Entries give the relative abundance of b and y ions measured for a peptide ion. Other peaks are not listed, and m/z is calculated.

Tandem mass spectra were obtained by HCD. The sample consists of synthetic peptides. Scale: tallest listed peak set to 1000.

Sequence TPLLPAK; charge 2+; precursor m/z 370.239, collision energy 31
638.424, 129 (y6); 541.371, 296 (y5); 428.287, 371 (y4); 319.715, 822 (y6++); 315.203, 1000 (y3); 312.192, 68 (b3)
218.150, 102 (y2); 199.108, 144 (b2); 147.113, 575 (y1)

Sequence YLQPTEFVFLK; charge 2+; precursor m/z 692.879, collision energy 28
1221.688, 5 (y10); 1108.604, 146 (y9); 980.545, 1000 (y8); 883.492, 52 (y7); 782.445, 23 (y6); 653.402, 87 (y5)
611.348, 3 (y10++); 554.805, 67 (y9++); 506.334, 58 (y4); 502.266, 3 (b4); 490.776, 43 (y8++); 442.250, 28 (y7++)
407.265, 99 (y3); 405.213, 208 (b3); 277.155, 258 (b2); 260.197, 28 (y2); 147.113, 47 (y1)

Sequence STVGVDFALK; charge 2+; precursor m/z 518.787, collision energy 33
949.535, 6 (y9); 848.488, 455 (y8); 749.419, 1000 (y7); 692.398, 135 (y6); 593.329, 184 (y5); 478.302, 141 (y4)
475.271, 3 (y9++); 424.747, 52 (y8++); 375.213, 4 (y7++); 346.703, 9 (y6++); 345.177, 36 (b4); 331.234, 88 (y3)
288.155, 8 (b3); 260.197, 98 (y2); 189.087, 369 (b2); 147.113, 70 (y1)

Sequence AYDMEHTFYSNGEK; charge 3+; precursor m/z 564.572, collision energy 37
1342.573, 23 (y11); 1211.533, 85 (y10); 1082.490, 354 (y9); 945.431, 1000 (y8); 844.384, 731 (y7); 810.835, 60 (y13++)
729.304, 359 (y12++); 697.315, 607 (y6); 671.790, 125 (y11++); 606.270, 62 (y10++); 579.732, 41 (b9++); 541.749, 449 (y9++)
534.252, 632 (y5); 447.220, 254 (y4); 350.135, 219 (b3); 333.177, 383 (y3); 276.155, 152 (y2); 235.108, 305 (b2)
147.113, 580 (y1)

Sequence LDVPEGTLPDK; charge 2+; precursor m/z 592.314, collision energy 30
1070.536, 86 (y10); 955.509, 120 (y9); 856.441, 1000 (y8); 759.388, 130 (y7); 630.346, 162 (y6); 573.324, 38 (y5)
554.282, 46 (b5); 478.258, 151 (y9++); 428.724, 899 (y8++); 359.193, 245 (y3); 328.187, 125 (b3); 229.118, 524 (b2)
147.113, 151 (y1)